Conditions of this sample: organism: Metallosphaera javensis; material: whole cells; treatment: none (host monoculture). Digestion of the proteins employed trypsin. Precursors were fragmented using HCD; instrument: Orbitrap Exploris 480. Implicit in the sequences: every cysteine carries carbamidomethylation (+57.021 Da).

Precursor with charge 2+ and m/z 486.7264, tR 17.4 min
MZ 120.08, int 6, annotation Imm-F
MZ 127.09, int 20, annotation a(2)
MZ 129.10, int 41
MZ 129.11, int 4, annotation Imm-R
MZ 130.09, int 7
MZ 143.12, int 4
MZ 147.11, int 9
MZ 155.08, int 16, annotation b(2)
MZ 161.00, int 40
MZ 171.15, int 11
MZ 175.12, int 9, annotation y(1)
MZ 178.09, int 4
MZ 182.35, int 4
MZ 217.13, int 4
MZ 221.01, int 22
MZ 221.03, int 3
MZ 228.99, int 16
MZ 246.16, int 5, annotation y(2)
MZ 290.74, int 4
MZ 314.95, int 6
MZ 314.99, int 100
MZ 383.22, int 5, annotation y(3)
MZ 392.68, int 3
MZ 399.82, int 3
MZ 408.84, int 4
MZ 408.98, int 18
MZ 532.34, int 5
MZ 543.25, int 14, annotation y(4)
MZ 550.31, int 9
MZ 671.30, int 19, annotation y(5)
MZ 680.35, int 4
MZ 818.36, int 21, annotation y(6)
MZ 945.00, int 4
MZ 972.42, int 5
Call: GPFQCHAR
Reliability: 0.99
Also possible: nothing close
Molecular formula: C41H61N15O11S; Precursor mass error: -1.4 ppm; Residues whose order the peaks leave open: G1-P2